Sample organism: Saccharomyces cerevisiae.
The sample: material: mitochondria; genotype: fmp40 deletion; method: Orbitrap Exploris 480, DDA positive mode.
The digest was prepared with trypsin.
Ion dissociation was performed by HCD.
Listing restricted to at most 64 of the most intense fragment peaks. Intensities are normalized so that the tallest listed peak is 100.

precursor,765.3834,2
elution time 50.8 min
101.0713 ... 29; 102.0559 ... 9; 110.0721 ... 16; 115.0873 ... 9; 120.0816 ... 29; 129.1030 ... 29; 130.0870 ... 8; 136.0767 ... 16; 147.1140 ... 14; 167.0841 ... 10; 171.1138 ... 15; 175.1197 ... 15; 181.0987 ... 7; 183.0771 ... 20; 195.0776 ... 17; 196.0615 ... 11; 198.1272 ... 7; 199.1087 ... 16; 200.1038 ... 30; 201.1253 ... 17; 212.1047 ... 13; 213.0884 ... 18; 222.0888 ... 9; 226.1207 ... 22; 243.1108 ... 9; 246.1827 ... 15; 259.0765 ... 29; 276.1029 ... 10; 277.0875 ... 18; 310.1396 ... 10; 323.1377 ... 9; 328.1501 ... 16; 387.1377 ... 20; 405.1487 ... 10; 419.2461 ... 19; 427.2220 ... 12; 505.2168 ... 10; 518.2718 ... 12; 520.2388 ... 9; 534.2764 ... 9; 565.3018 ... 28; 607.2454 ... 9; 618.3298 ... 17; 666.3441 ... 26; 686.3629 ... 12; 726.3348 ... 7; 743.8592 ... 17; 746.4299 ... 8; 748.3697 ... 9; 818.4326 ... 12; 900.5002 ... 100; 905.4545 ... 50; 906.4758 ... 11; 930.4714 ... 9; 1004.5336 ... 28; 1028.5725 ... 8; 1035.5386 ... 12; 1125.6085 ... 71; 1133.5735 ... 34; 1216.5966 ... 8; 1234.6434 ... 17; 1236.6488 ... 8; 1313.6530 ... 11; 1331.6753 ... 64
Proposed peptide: EM[Oxidation]QPQPGLVDIMR 0.99
PTMs: oxidation on M2; Elemental formula: C64H108N18O21S2; Explained intensity: 33%; Backbone bonds with an ion: 8 of 12; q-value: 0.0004; Source protein: Uncharacterized hydrolase YOR131C (YOR131C, Q12486); Residues: 78-90; Species: Saccharomyces cerevisiae; Precursor neutral mass: 1528.752 Da
Fragment assignments: {"175.1197": "y1", "419.2461": "y3", "534.2764": "y4", "746.4299": "y6", "900.5002": "y8", "1028.5725": "y9", "1125.6085": "y10", "277.0875": "b2", "405.1487": "b3", "1236.6488": "y11-NH3", "618.3298": "y11-H2O(2+)", "213.0884": "b2-CH4SO", "259.0765": "b2-H2O", "387.1377": "b3-H2O", "102.0559": "a1", "101.0713": "immonium Q"}